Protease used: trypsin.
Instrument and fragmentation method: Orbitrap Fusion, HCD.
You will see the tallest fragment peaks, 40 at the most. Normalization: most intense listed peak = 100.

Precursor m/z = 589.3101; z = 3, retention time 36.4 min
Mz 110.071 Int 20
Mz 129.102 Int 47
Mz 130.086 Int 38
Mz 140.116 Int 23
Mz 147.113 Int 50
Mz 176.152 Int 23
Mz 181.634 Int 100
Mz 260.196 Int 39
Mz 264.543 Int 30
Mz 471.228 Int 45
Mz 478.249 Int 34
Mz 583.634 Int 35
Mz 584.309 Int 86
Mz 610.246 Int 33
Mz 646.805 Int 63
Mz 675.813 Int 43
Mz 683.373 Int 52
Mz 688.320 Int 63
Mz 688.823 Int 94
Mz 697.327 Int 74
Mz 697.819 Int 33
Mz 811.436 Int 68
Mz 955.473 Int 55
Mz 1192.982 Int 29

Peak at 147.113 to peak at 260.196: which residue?
Gap: 113.083 | Match: leucine or isoleucine (L/I) | Residue mass: 113.084

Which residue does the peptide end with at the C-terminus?
K, that is, lysine.

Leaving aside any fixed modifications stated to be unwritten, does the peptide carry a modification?
No reportable modification.

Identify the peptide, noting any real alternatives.
RANELVQHNDDTILK, 99%

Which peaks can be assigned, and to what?
147.113 -> y1, 260.196 -> y2, 955.473 -> y8, 478.249 -> y8²⁺, 471.228 -> b4, 584.309 -> b5, 683.373 -> b6, 811.436 -> b7, 646.805 -> b11²⁺, 697.327 -> b12²⁺, 129.102 -> y1-H2O, 130.086 -> y1-NH3, 688.320 -> b12-H2O²⁺, 688.823 -> b12-NH3²⁺, 583.634 -> precursor-NH3³⁺, 110.071 -> H immonium

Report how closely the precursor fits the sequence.
Taking 589.3112 as the calculated m/z, the error equals -1.9 ppm.

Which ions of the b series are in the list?
b4, b5, b6, b7, b11 and b12.

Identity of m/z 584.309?
The peak at m/z 584.309 is the ion b5, which here means the first 5 residues (RANEL), charge 1+.